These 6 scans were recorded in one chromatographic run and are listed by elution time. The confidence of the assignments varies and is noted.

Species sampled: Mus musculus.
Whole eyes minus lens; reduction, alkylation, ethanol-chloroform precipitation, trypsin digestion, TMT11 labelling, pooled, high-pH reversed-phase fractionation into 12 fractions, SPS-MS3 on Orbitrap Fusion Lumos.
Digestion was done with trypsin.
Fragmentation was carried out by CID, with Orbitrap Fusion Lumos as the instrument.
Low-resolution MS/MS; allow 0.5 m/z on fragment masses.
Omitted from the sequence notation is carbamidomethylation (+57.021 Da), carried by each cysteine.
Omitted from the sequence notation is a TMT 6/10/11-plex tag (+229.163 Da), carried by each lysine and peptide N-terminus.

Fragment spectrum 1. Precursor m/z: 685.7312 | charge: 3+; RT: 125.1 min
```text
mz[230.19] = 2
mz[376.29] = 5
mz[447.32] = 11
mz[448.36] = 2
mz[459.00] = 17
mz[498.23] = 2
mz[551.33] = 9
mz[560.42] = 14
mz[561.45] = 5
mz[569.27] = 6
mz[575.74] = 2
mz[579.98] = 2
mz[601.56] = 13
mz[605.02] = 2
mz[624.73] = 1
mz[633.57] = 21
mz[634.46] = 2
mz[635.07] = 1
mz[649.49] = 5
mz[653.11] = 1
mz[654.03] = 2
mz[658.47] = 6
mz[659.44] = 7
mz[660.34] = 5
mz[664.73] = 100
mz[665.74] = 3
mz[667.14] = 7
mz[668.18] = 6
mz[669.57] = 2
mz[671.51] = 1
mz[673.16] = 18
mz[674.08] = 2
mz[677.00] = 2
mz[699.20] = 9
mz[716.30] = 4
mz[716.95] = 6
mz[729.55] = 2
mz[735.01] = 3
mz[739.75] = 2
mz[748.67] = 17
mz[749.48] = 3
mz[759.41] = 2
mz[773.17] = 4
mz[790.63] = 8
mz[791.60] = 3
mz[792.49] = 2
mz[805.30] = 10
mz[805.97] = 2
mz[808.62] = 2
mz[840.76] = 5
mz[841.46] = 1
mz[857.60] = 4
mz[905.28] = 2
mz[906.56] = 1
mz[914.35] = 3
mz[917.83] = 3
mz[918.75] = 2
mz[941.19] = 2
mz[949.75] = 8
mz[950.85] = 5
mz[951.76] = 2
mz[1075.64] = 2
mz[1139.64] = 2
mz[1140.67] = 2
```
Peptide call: KLTDSM[+15.9949]DMVLAK
Est. probability: 99%
Competing matches: none
Precursor mass error: -0.3 ppm
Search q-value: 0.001
Assignments:
```text
mz[230.19] = 2 [?]
mz[376.29] = 5 [y1]
mz[447.32] = 11 [y2]
mz[448.36] = 2 [y2 isotope]
mz[459.00] = 17 [b4 2+]
mz[498.23] = 2 [?]
mz[551.33] = 9 [?]
mz[560.42] = 14 [y3]
mz[561.45] = 5 [?]
mz[569.27] = 6 [?]
mz[575.74] = 2 [?]
mz[579.98] = 2 [?]
mz[601.56] = 13 [?]
mz[605.02] = 2 [?]
mz[624.73] = 1 [?]
mz[633.57] = 21 [b7 2+]
mz[634.46] = 2 [?]
mz[635.07] = 1 [?]
mz[649.49] = 5 [?]
mz[653.11] = 1 [?]
mz[654.03] = 2 [?]
mz[658.47] = 6 [?]
mz[659.44] = 7 [y4]
mz[660.34] = 5 [?]
mz[664.73] = 100 [?]
mz[665.74] = 3 [?]
mz[667.14] = 7 [?]
mz[668.18] = 6 [?]
mz[669.57] = 2 [?]
mz[671.51] = 1 [?]
mz[673.16] = 18 [?]
mz[674.08] = 2 [?]
mz[677.00] = 2 [?]
mz[699.20] = 9 [b8 2+]
mz[716.30] = 4 [?]
mz[716.95] = 6 [?]
mz[729.55] = 2 [?]
mz[735.01] = 3 [y11 2+]
mz[739.75] = 2 [?]
mz[748.67] = 17 [b9 2+]
mz[749.48] = 3 [?]
mz[759.41] = 2 [?]
mz[773.17] = 4 [?]
mz[790.63] = 8 [y5]
mz[791.60] = 3 [y5 isotope]
mz[792.49] = 2 [?]
mz[805.30] = 10 [b10 2+]
mz[805.97] = 2 [?]
mz[808.62] = 2 [?]
mz[840.76] = 5 [b11 2+]
mz[841.46] = 1 [?]
mz[857.60] = 4 [?]
mz[905.28] = 2 [?]
mz[906.56] = 1 [?]
mz[914.35] = 3 [?]
mz[917.83] = 3 [?]
mz[918.75] = 2 [?]
mz[941.19] = 2 [?]
mz[949.75] = 8 [?]
mz[950.85] = 5 [?]
mz[951.76] = 2 [?]
mz[1075.64] = 2 [?]
mz[1139.64] = 2 [y8]
mz[1140.67] = 2 [y8 isotope]
```

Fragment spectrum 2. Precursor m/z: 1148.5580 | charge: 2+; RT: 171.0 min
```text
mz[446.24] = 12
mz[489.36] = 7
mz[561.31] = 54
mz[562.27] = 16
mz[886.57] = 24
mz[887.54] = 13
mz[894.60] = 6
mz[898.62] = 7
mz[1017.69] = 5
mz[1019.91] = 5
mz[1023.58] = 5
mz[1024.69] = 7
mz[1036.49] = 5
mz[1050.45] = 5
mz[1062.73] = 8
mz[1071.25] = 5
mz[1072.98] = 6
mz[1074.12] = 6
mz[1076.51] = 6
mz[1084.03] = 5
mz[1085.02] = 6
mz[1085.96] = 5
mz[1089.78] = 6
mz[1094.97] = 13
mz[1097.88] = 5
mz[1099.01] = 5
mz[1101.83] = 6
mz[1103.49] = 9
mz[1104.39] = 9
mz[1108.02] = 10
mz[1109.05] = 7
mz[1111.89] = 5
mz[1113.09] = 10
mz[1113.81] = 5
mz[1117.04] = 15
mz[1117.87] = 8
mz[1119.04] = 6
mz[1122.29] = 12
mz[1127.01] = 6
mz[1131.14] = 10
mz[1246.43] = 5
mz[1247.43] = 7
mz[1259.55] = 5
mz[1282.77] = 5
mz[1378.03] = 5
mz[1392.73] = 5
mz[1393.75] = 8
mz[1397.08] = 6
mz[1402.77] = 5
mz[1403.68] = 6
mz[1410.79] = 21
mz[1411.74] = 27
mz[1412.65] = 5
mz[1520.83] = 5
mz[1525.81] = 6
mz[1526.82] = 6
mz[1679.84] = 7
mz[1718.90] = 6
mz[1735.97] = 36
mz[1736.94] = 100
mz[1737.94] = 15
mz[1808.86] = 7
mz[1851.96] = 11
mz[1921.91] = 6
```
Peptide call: TDDPIDEEEEFEELK
Est. probability: 99%
Competing matches: none
Precursor mass error: -1.4 ppm
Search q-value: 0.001
Assignments:
```text
mz[446.24] = 12 [b2]
mz[489.36] = 7 [y2]
mz[561.31] = 54 [b3]
mz[562.27] = 16 [b3 isotope]
mz[886.57] = 24 [b6]
mz[887.54] = 13 [b6 isotope]
mz[894.60] = 6 [y5]
mz[898.62] = 7 [?]
mz[1017.69] = 5 [?]
mz[1019.91] = 5 [?]
mz[1023.58] = 5 [y6]
mz[1024.69] = 7 [?]
mz[1036.49] = 5 [?]
mz[1050.45] = 5 [?]
mz[1062.73] = 8 [?]
mz[1071.25] = 5 [?]
mz[1072.98] = 6 [?]
mz[1074.12] = 6 [?]
mz[1076.51] = 6 [?]
mz[1084.03] = 5 [?]
mz[1085.02] = 6 [?]
mz[1085.96] = 5 [?]
mz[1089.78] = 6 [?]
mz[1094.97] = 13 [?]
mz[1097.88] = 5 [?]
mz[1099.01] = 5 [?]
mz[1101.83] = 6 [?]
mz[1103.49] = 9 [?]
mz[1104.39] = 9 [?]
mz[1108.02] = 10 [?]
mz[1109.05] = 7 [?]
mz[1111.89] = 5 [?]
mz[1113.09] = 10 [?]
mz[1113.81] = 5 [?]
mz[1117.04] = 15 [?]
mz[1117.87] = 8 [?]
mz[1119.04] = 6 [?]
mz[1122.29] = 12 [?]
mz[1127.01] = 6 [?]
mz[1131.14] = 10 [?]
mz[1246.43] = 5 [?]
mz[1247.43] = 7 [?]
mz[1259.55] = 5 [?]
mz[1282.77] = 5 [?]
mz[1378.03] = 5 [?]
mz[1392.73] = 5 [y9-H2O]
mz[1393.75] = 8 [y9-NH3]
mz[1397.08] = 6 [?]
mz[1402.77] = 5 [b10]
mz[1403.68] = 6 [?]
mz[1410.79] = 21 [y9]
mz[1411.74] = 27 [?]
mz[1412.65] = 5 [?]
mz[1520.83] = 5 [?]
mz[1525.81] = 6 [y10]
mz[1526.82] = 6 [y10 isotope]
mz[1679.84] = 7 [?]
mz[1718.90] = 6 [y12-NH3]
mz[1735.97] = 36 [y12]
mz[1736.94] = 100 [?]
mz[1737.94] = 15 [?]
mz[1808.86] = 7 [?]
mz[1851.96] = 11 [?]
mz[1921.91] = 6 [?]
```

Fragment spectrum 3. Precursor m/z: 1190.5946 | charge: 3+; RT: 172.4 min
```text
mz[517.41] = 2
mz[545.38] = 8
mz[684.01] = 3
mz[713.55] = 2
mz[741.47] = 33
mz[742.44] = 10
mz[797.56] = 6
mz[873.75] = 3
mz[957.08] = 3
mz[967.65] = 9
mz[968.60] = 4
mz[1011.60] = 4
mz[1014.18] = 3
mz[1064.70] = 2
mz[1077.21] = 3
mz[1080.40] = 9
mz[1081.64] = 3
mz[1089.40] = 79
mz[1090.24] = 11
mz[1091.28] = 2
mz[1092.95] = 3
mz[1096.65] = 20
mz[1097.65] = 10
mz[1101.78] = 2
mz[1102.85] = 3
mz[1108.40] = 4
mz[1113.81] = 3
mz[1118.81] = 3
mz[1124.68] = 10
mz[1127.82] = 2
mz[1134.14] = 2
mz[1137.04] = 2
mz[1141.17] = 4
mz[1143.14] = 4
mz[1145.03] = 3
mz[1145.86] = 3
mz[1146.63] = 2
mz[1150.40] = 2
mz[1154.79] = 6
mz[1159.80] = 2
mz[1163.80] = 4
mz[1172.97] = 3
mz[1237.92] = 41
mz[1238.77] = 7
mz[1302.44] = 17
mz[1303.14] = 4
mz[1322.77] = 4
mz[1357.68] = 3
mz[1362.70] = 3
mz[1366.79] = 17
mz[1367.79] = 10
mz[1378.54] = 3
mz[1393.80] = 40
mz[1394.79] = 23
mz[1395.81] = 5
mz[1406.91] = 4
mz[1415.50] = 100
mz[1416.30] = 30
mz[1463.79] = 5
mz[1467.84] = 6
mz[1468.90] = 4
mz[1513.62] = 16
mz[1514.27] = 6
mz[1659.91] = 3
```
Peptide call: ESVPVPEEPEAPPASVEETPEETIYEEK
Est. probability: 90%
Competing matches: none
Precursor mass error: +0.5 ppm
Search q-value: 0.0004
Assignments:
```text
mz[517.41] = 2 [a3]
mz[545.38] = 8 [b3]
mz[684.01] = 3 [y9 2+]
mz[713.55] = 2 [a5]
mz[741.47] = 33 [b5]
mz[742.44] = 10 [b5 isotope]
mz[797.56] = 6 [y4]
mz[873.75] = 3 [b15 2+]
mz[957.08] = 3 [?]
mz[967.65] = 9 [b7]
mz[968.60] = 4 [b7 isotope]
mz[1011.60] = 4 [y6]
mz[1014.18] = 3 [?]
mz[1064.70] = 2 [?]
mz[1077.21] = 3 [?]
mz[1080.40] = 9 [y17-H2O 2+]
mz[1081.64] = 3 [?]
mz[1089.40] = 79 [y17 2+]
mz[1090.24] = 11 [?]
mz[1091.28] = 2 [?]
mz[1092.95] = 3 [?]
mz[1096.65] = 20 [b8]
mz[1097.65] = 10 [b8 isotope]
mz[1101.78] = 2 [?]
mz[1102.85] = 3 [b19 2+]
mz[1108.40] = 4 [?]
mz[1113.81] = 3 [?]
mz[1118.81] = 3 [?]
mz[1124.68] = 10 [y18 2+]
mz[1127.82] = 2 [?]
mz[1134.14] = 2 [?]
mz[1137.04] = 2 [?]
mz[1141.17] = 4 [?]
mz[1143.14] = 4 [?]
mz[1145.03] = 3 [?]
mz[1145.86] = 3 [?]
mz[1146.63] = 2 [?]
mz[1150.40] = 2 [?]
mz[1154.79] = 6 [?]
mz[1159.80] = 2 [?]
mz[1163.80] = 4 [?]
mz[1172.97] = 3 [?]
mz[1237.92] = 41 [y20 2+]
mz[1238.77] = 7 [?]
mz[1302.44] = 17 [y21 2+]
mz[1303.14] = 4 [?]
mz[1322.77] = 4 [b10]
mz[1357.68] = 3 [?]
mz[1362.70] = 3 [?]
mz[1366.79] = 17 [y9]
mz[1367.79] = 10 [y9 isotope]
mz[1378.54] = 3 [?]
mz[1393.80] = 40 [b11]
mz[1394.79] = 23 [b11 isotope]
mz[1395.81] = 5 [?]
mz[1406.91] = 4 [?]
mz[1415.50] = 100 [y23 2+]
mz[1416.30] = 30 [?]
mz[1463.79] = 5 [?]
mz[1467.84] = 6 [y10]
mz[1468.90] = 4 [?]
mz[1513.62] = 16 [y25 2+]
mz[1514.27] = 6 [?]
mz[1659.91] = 3 [?]
```

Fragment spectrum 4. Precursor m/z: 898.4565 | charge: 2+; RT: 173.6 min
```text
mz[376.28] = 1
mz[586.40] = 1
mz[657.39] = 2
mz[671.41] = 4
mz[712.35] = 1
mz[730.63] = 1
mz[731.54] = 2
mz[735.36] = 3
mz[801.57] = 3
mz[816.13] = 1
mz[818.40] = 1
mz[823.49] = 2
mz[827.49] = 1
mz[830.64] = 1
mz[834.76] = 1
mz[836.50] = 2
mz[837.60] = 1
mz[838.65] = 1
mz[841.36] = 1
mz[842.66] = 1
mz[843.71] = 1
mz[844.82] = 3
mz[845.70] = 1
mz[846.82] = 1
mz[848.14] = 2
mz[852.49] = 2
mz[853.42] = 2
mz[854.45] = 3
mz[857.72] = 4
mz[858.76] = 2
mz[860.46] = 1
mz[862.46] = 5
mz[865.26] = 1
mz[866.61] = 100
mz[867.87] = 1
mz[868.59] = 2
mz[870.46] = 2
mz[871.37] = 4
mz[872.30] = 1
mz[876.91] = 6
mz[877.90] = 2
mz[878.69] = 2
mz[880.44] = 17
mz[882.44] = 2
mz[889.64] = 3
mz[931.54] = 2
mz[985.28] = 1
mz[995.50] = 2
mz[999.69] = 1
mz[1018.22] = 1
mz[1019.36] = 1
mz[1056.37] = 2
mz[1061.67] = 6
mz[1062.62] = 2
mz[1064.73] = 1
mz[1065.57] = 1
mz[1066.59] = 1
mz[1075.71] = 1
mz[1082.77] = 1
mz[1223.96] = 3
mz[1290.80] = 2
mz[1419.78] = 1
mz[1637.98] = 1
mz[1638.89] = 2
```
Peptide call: M[+15.9949]ENDFLPSLELSR
Est. probability: 90%
Competing matches: none
Precursor mass error: -2.3 ppm
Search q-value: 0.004
Assignments:
```text
mz[376.28] = 1 [?]
mz[586.40] = 1 [?]
mz[657.39] = 2 [?]
mz[671.41] = 4 [?]
mz[712.35] = 1 [?]
mz[730.63] = 1 [?]
mz[731.54] = 2 [?]
mz[735.36] = 3 [b4]
mz[801.57] = 3 [y7]
mz[816.13] = 1 [?]
mz[818.40] = 1 [?]
mz[823.49] = 2 [?]
mz[827.49] = 1 [?]
mz[830.64] = 1 [?]
mz[834.76] = 1 [?]
mz[836.50] = 2 [?]
mz[837.60] = 1 [?]
mz[838.65] = 1 [?]
mz[841.36] = 1 [?]
mz[842.66] = 1 [?]
mz[843.71] = 1 [?]
mz[844.82] = 3 [?]
mz[845.70] = 1 [?]
mz[846.82] = 1 [?]
mz[848.14] = 2 [?]
mz[852.49] = 2 [?]
mz[853.42] = 2 [?]
mz[854.45] = 3 [a5]
mz[857.72] = 4 [?]
mz[858.76] = 2 [?]
mz[860.46] = 1 [?]
mz[862.46] = 5 [?]
mz[865.26] = 1 [?]
mz[866.61] = 100 [?]
mz[867.87] = 1 [?]
mz[868.59] = 2 [?]
mz[870.46] = 2 [?]
mz[871.37] = 4 [?]
mz[872.30] = 1 [?]
mz[876.91] = 6 [?]
mz[877.90] = 2 [?]
mz[878.69] = 2 [?]
mz[880.44] = 17 [?]
mz[882.44] = 2 [?]
mz[889.64] = 3 [parent-H2O 2+]
mz[931.54] = 2 [?]
mz[985.28] = 1 [?]
mz[995.50] = 2 [b6]
mz[999.69] = 1 [?]
mz[1018.22] = 1 [?]
mz[1019.36] = 1 [?]
mz[1056.37] = 2 [?]
mz[1061.67] = 6 [y9]
mz[1062.62] = 2 [y9 isotope]
mz[1064.73] = 1 [?]
mz[1065.57] = 1 [?]
mz[1066.59] = 1 [?]
mz[1075.71] = 1 [?]
mz[1082.77] = 1 [?]
mz[1223.96] = 3 [?]
mz[1290.80] = 2 [?]
mz[1419.78] = 1 [?]
mz[1637.98] = 1 [?]
mz[1638.89] = 2 [?]
```

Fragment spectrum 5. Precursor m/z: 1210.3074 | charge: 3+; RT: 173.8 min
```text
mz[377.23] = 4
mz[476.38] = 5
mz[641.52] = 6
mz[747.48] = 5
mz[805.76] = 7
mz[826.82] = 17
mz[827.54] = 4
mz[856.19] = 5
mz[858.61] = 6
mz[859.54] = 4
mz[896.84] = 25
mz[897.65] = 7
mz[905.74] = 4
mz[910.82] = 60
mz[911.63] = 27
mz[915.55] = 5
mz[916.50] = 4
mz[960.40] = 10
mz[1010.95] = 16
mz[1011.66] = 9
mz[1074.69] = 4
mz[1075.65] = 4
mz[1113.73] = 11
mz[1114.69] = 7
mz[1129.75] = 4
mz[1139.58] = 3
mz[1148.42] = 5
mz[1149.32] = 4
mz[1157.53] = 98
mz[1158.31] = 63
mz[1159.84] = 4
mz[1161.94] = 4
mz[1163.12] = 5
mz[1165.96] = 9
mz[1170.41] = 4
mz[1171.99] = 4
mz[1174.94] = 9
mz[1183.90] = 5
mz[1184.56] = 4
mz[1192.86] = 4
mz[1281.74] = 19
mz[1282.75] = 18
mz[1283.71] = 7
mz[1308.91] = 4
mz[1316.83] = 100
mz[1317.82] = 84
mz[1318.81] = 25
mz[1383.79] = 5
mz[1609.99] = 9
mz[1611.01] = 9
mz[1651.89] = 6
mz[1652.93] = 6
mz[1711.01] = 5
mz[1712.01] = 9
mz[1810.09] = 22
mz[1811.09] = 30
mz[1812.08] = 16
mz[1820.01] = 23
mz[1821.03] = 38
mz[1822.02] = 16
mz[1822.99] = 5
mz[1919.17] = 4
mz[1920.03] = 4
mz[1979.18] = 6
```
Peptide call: VSSQQVSEELPPVTVPAPATTPAPTPAPASM[+15.9949]AVR
Est. probability: 90%
Competing matches: none
Precursor mass error: -0.5 ppm
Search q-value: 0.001
Assignments:
```text
mz[377.23] = 4 [?]
mz[476.38] = 5 [?]
mz[641.52] = 6 [y13 2+]
mz[747.48] = 5 [y7]
mz[805.76] = 7 [?]
mz[826.82] = 17 [y17 2+]
mz[827.54] = 4 [?]
mz[856.19] = 5 [?]
mz[858.61] = 6 [b6]
mz[859.54] = 4 [b6 isotope]
mz[896.84] = 25 [?]
mz[897.65] = 7 [?]
mz[905.74] = 4 [?]
mz[910.82] = 60 [y19 2+]
mz[911.63] = 27 [?]
mz[915.55] = 5 [y9]
mz[916.50] = 4 [?]
mz[960.40] = 10 [y20 2+]
mz[1010.95] = 16 [y21 2+]
mz[1011.66] = 9 [?]
mz[1074.69] = 4 [b8]
mz[1075.65] = 4 [?]
mz[1113.73] = 11 [y11]
mz[1114.69] = 7 [y11 isotope]
mz[1129.75] = 4 [?]
mz[1139.58] = 3 [?]
mz[1148.42] = 5 [?]
mz[1149.32] = 4 [?]
mz[1157.53] = 98 [y24 2+]
mz[1158.31] = 63 [?]
mz[1159.84] = 4 [?]
mz[1161.94] = 4 [?]
mz[1163.12] = 5 [?]
mz[1165.96] = 9 [b21-H2O 2+]
mz[1170.41] = 4 [?]
mz[1171.99] = 4 [?]
mz[1174.94] = 9 [b21 2+]
mz[1183.90] = 5 [?]
mz[1184.56] = 4 [y12]
mz[1192.86] = 4 [?]
mz[1281.74] = 19 [y13]
mz[1282.75] = 18 [y13 isotope]
mz[1283.71] = 7 [?]
mz[1308.91] = 4 [?]
mz[1316.83] = 100 [b10]
mz[1317.82] = 84 [b10 isotope]
mz[1318.81] = 25 [?]
mz[1383.79] = 5 [?]
mz[1609.99] = 9 [b13]
mz[1611.01] = 9 [b13 isotope]
mz[1651.89] = 6 [y17]
mz[1652.93] = 6 [y17 isotope]
mz[1711.01] = 5 [b14]
mz[1712.01] = 9 [?]
mz[1810.09] = 22 [b15]
mz[1811.09] = 30 [b15 isotope]
mz[1812.08] = 16 [?]
mz[1820.01] = 23 [y19]
mz[1821.03] = 38 [?]
mz[1822.02] = 16 [?]
mz[1822.99] = 5 [?]
mz[1919.17] = 4 [y20]
mz[1920.03] = 4 [y20 isotope]
mz[1979.18] = 6 [?]
```

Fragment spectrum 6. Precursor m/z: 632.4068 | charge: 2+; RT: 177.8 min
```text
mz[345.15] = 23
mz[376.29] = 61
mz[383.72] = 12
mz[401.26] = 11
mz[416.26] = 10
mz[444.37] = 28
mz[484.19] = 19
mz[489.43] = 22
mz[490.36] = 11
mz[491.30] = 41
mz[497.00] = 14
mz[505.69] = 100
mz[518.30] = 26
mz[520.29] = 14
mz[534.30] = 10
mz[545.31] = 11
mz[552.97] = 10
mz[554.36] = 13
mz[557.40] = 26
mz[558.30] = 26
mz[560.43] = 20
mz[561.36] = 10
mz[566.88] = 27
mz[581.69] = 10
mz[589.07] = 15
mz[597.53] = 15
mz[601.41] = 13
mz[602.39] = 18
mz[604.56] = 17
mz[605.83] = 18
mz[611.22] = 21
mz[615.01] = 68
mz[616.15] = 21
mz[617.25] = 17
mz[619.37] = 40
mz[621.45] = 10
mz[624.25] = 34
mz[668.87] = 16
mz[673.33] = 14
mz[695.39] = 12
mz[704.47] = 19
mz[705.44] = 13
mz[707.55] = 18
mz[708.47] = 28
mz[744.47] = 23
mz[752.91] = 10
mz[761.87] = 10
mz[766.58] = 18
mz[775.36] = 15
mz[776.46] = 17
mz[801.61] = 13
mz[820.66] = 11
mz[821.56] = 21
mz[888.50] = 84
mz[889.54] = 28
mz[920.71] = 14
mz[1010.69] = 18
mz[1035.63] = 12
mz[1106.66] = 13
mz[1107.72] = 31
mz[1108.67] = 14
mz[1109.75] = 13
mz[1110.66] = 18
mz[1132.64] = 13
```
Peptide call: DVLFAIK
Est. probability: 50%
Competing matches: DVLFALK - 50%
Leucine and isoleucine cannot be told apart here.
Assignments for the first candidate:
```text
mz[345.15] = 23 [b1]
mz[376.29] = 61 [y1]
mz[383.72] = 12 [?]
mz[401.26] = 11 [?]
mz[416.26] = 10 [a2]
mz[444.37] = 28 [b2]
mz[484.19] = 19 [?]
mz[489.43] = 22 [y2]
mz[490.36] = 11 [?]
mz[491.30] = 41 [?]
mz[497.00] = 14 [?]
mz[505.69] = 100 [?]
mz[518.30] = 26 [?]
mz[520.29] = 14 [?]
mz[534.30] = 10 [?]
mz[545.31] = 11 [?]
mz[552.97] = 10 [?]
mz[554.36] = 13 [?]
mz[557.40] = 26 [b3]
mz[558.30] = 26 [?]
mz[560.43] = 20 [y3]
mz[561.36] = 10 [y3 isotope]
mz[566.88] = 27 [?]
mz[581.69] = 10 [?]
mz[589.07] = 15 [?]
mz[597.53] = 15 [?]
mz[601.41] = 13 [?]
mz[602.39] = 18 [?]
mz[604.56] = 17 [?]
mz[605.83] = 18 [?]
mz[611.22] = 21 [?]
mz[615.01] = 68 [?]
mz[616.15] = 21 [?]
mz[617.25] = 17 [?]
mz[619.37] = 40 [?]
mz[621.45] = 10 [?]
mz[624.25] = 34 [parent-NH3 2+]
mz[668.87] = 16 [?]
mz[673.33] = 14 [?]
mz[695.39] = 12 [?]
mz[704.47] = 19 [b4]
mz[705.44] = 13 [?]
mz[707.55] = 18 [y4]
mz[708.47] = 28 [?]
mz[744.47] = 23 [?]
mz[752.91] = 10 [?]
mz[761.87] = 10 [?]
mz[766.58] = 18 [?]
mz[775.36] = 15 [?]
mz[776.46] = 17 [?]
mz[801.61] = 13 [?]
mz[820.66] = 11 [y5]
mz[821.56] = 21 [?]
mz[888.50] = 84 [b6]
mz[889.54] = 28 [b6 isotope]
mz[920.71] = 14 [?]
mz[1010.69] = 18 [?]
mz[1035.63] = 12 [?]
mz[1106.66] = 13 [?]
mz[1107.72] = 31 [?]
mz[1108.67] = 14 [?]
mz[1109.75] = 13 [?]
mz[1110.66] = 18 [?]
mz[1132.64] = 13 [?]
```